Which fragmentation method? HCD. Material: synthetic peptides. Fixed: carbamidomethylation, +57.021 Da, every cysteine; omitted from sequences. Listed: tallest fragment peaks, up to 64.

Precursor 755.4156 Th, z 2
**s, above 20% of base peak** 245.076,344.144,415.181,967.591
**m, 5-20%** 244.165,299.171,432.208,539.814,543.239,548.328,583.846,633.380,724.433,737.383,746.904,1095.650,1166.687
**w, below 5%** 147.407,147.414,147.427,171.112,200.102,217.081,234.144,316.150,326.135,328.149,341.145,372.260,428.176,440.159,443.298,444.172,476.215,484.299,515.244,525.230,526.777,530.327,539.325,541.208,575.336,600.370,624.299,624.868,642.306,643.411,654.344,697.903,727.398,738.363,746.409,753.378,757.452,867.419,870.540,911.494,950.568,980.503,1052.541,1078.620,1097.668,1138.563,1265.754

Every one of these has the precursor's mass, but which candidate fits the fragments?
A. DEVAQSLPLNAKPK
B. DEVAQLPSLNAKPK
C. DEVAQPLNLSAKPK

C
b and y ions that find a matching peak: 17 for A, 19 for B and 24 for C.

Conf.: confident
Annotation:
171.112  VA internal
200.102  AQ internal
217.081  a2
244.165  y2
245.076  b2
299.171  VAQ internal
316.150  a3
326.135  b3-H2O
344.144  b3
372.260  y3
415.181  b4
443.298  y4
484.299  y9++
515.244  a5
525.230  b5-H2O
530.327  y5
539.325  y10-H2O++
539.814  y10-NH3++
543.239  b5
548.328  y10++
575.336  y11-NH3++
583.846  y11++
624.868  y12-NH3++
633.380  y12++
643.411  y6
697.903  y13++
746.409  parent-H2O++
746.904  parent-NH3++
753.378  b7
757.452  y7
867.419  b8
870.540  y8
950.568  y9-NH3
967.591  y9
980.503  b9
1078.620  y10-NH3
1095.650  y10
1138.563  b11
1166.687  y11
1265.754  y12